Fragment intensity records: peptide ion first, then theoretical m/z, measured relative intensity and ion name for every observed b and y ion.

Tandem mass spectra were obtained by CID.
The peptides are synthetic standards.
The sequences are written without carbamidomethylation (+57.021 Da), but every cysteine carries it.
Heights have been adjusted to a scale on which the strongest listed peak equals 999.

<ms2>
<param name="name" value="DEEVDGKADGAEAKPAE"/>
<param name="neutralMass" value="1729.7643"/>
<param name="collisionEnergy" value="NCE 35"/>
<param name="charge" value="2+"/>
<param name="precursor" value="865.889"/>
<x>245.077 316.150 374.119 386.695 444.245 473.188 479.727 515.282 544.231 572.286 588.215 629.799 644.325 645.236 679.333 708.318 715.362 743.855 756.844 772.384 773.331 792.363 808.376 844.368 887.411 958.448 959.395 1016.417 1086.543 1087.454 1143.564 1216.496 1258.591 1287.534 1357.659 1415.629</x>
<RelativeIntensity>20 420 190 10 160 100 10 250 10 290 110 120 70 90 180 20 80 350 60 889 360 170 310 480 440 490 999 30 60 80 559 270 210 250 30 839</RelativeIntensity>
<ion>"b2" "y3" "b3" "y8^2" "y4" "b4" "y10^2" "y5" "b11^2" "y12^2" "b5" "y13^2" "y6" "b6" "y14^2" "b14^2" "y7" "y15^2" "b15^2" "y8" "b7" "b16^2" "y16^2" "b8" "y9" "y10" "b9" "b10" "y11" "b11" "y12" "b12" "y13" "b13" "y14" "b14"</ion>
</ms2>

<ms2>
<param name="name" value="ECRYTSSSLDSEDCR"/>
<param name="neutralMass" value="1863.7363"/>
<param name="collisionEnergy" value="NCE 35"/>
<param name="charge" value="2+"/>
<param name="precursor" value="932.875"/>
<x>335.150 446.182 450.177 491.201 542.740 579.219 600.253 609.245 666.251 710.293 781.278 788.339 797.325 868.354 884.357 894.362 971.389 981.394 1068.426 1084.473 1155.458 1199.500 1256.506 1286.532 1415.574 1419.569 1530.601 1690.632</x>
<RelativeIntensity>649 30 50 10 20 10 10 10 839 30 60 30 20 999 30 30 20 60 50 50 60 839 50 20 80 80 759 20</RelativeIntensity>
<ion>"y2" "b3" "y3" "y8^2" "b9^2" "y4" "b10^2" "b4" "y5" "b5" "y6" "y13^2" "b6" "y14^2" "b7" "y7" "b8" "y8" "y9" "b9" "y10" "b10" "y11" "b11" "b12" "y12" "b13" "b14"</ion>
</ms2>

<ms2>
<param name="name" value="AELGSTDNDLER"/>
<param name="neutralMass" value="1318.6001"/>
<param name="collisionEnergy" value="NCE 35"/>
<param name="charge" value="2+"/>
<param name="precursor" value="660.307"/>
<x>201.087 304.162 314.171 371.193 417.246 458.225 475.215 503.725 532.273 559.272 560.267 624.789 646.315 674.299 761.342 862.390 903.369 949.422 1006.444 1016.453 1119.528 1145.496</x>
<RelativeIntensity>60 40 80 60 40 40 20 30 40 30 999 40 90 20 130 190 20 190 390 10 110 20</RelativeIntensity>
<ion>"b2" "y2" "b3" "b4" "y3" "b5" "y8^2" "y9^2" "y4" "b6" "y10^2" "y11^2" "y5" "b7" "y6" "y7" "b9" "y8" "y9" "b10" "y10" "b11"</ion>
</ms2>

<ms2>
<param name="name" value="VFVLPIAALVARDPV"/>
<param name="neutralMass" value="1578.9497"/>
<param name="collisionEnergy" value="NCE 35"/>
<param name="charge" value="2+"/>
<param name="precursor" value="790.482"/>
<x>247.144 330.166 346.213 459.297 486.267 556.349 557.304 561.338 617.880 625.903 656.373 667.414 669.433 683.416 731.943 740.471 769.457 811.508 840.494 911.531 924.592 1023.660 1024.615 1094.697 1121.668 1250.798 1365.825</x>
<RelativeIntensity>91 469 121 878 969 61 787 151 30 45 681 30 76 182 197 121 469 288 257 151 424 530 379 545 726 923 999</RelativeIntensity>
<ion>"b2" "y3" "b3" "b4" "y4" "b5" "y5" "y11^2" "y12^2" "b12^2" "y6" "y13^2" "b6" "b13^2" "b14^2" "b7" "y7" "b8" "y8" "y9" "b9" "b10" "y10" "b11" "y11" "b12" "b13"</ion>
</ms2>

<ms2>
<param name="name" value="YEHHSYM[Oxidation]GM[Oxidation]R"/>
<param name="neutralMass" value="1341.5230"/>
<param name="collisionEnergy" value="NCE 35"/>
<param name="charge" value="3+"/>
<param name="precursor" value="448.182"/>
<x>293.113 327.635 345.141 379.176 388.657 409.167 430.172 457.186 482.685 526.211 567.231 590.237 689.275 776.307</x>
<RelativeIntensity>127 36 36 109 73 164 127 109 73 999 73 145 36 54</RelativeIntensity>
<ion>"b2" "b5^2" "y5^2" "y3" "y6^2" "b6^2" "b3" "y7^2" "b7^2" "y4" "b4" "y9^2" "y5" "y6"</ion>
</ms2>

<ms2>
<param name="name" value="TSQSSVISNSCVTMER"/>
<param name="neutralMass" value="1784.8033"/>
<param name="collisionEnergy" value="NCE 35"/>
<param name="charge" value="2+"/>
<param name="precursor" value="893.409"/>
<x>304.162 404.178 435.202 491.210 536.250 542.232 590.278 598.774 635.318 648.308 703.362 790.394 795.349 799.369 842.885 882.381 904.437 991.469 996.424 1083.456 1151.500 1196.540 1250.568 1295.608 1351.616 1382.640 1469.672 1482.656 1611.699</x>
<RelativeIntensity>27 27 95 13 351 13 135 13 122 27 203 95 297 95 67 203 27 67 283 999 40 756 108 149 40 81 81 81 67</RelativeIntensity>
<ion>"y2" "b4" "y3" "b5" "y4" "y9^2" "b6" "y10^2" "y5" "y11^2" "b7" "b8" "y6" "y14^2" "y15^2" "y7" "b9" "b10" "y8" "y9" "b11" "y10" "b12" "y11" "b13" "y12" "y13" "b14" "b15"</ion>
</ms2>

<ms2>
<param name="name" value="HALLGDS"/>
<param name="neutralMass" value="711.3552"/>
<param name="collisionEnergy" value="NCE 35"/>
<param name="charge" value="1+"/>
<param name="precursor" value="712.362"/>
<x>209.103 278.098 322.187 391.182 435.271 492.293 504.266 575.304 607.320</x>
<RelativeIntensity>120 30 330 40 599 300 420 70 999</RelativeIntensity>
<ion>"b2" "y3" "b3" "y4" "b4" "b5" "y5" "y6" "b6"</ion>
</ms2>

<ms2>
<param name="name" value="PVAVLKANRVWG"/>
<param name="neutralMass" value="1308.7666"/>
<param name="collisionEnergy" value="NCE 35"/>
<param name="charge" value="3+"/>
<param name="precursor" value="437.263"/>
<x>197.128 262.119 268.166 340.229 351.688 367.234 397.250 415.735 472.277 475.301 480.318 521.811 524.835 557.330 606.864 608.413 617.875 631.331 702.368 830.463</x>
<RelativeIntensity>90 30 30 20 20 40 10 40 110 10 20 100 30 999 200 20 20 40 100 20</RelativeIntensity>
<ion>"b2" "y2" "b3" "b7^2" "y6^2" "b4" "b8^2" "y7^2" "y8^2" "b9^2" "b5" "y9^2" "b10^2" "y10^2" "y11^2" "b6" "b11^2" "y5" "y6" "y7"</ion>
</ms2>

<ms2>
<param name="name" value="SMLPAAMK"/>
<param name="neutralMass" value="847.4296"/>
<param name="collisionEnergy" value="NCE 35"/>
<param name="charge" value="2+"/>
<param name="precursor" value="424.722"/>
<x>219.080 315.686 332.164 381.206 517.280 630.364 702.331</x>
<RelativeIntensity>430 70 240 20 669 999 10</RelativeIntensity>
<ion>"b2" "y6^2" "b3" "y7^2" "y5" "y6" "b7"</ion>
</ms2>

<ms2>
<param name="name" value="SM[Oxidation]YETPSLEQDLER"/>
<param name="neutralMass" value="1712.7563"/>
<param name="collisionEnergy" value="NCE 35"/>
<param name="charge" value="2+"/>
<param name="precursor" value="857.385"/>
<x>304.162 398.138 417.246 527.181 532.273 594.299 628.228 660.331 725.281 740.352 789.374 812.313 813.869 902.458 925.397 989.490 1054.440 1086.543 1182.498 1187.590 1297.525 1316.633 1410.609 1479.696 1539.652</x>
<RelativeIntensity>30 70 40 110 60 30 250 80 10 120 150 30 50 50 60 50 40 999 30 340 20 70 30 90 30</RelativeIntensity>
<ion>"y2" "b3" "y3" "b4" "y4" "y10^2" "b5" "y5" "b6" "y12^2" "y6" "b7" "y13^2" "y7" "b8" "y8" "b9" "y9" "b10" "y10" "b11" "y11" "b12" "y12" "b13"</ion>
</ms2>